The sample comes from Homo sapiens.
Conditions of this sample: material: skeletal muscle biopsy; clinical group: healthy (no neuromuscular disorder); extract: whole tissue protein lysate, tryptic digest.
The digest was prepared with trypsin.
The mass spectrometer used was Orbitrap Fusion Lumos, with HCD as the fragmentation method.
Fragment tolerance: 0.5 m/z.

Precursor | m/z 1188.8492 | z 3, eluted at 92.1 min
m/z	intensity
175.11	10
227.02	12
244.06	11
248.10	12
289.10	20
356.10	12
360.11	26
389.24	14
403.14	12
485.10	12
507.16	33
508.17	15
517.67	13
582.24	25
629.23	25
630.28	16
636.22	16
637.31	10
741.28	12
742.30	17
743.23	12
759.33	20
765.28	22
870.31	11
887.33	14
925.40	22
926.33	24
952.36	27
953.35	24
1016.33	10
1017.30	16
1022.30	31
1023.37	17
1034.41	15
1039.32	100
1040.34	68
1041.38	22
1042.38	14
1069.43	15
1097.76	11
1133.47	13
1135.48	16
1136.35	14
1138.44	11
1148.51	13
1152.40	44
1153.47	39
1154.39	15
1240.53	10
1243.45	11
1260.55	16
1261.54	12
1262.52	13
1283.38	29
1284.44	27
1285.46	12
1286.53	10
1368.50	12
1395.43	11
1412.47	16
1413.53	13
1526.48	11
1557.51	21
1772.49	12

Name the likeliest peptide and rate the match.
QFSGPEIQFLLSC(cam)SEADENEMINC(cam)EEFANR
ID confidence: 0.99

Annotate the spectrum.
175.11: y1
248.10: a2
289.10: y2
360.11: y3
403.14: b4-NH3
507.16: y4
508.17: y4 13C
517.67: b9++
629.23: b6-NH3
636.22: y5
741.28: b7-H2O
742.30: b7-NH3
759.33: b7
765.28: y6
870.31: b8-NH3
887.33: b8
925.40: y7
1016.33: b9-H2O
1017.30: b9-NH3
1022.30: y8-NH3
1023.37: y8-NH3 13C
1034.41: b9
1039.32: y8
1040.34: y8 13C
1135.48: y9-NH3
1136.35: y9-NH3 13C
1152.40: y9
1153.47: y9 13C
1260.55: b11
1261.54: b11 13C
1283.38: y10
1284.44: y10 13C
1412.47: y11
1413.53: y11 13C
1526.48: y12

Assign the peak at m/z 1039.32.
The ion y8 gives the peak at m/z 1039.32; it corresponds to the last 8 residues (NCEEFANR), charge 1+.

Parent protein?
Ryanodine receptor 1 (RYR1, P21817), residues 4101 to 4130.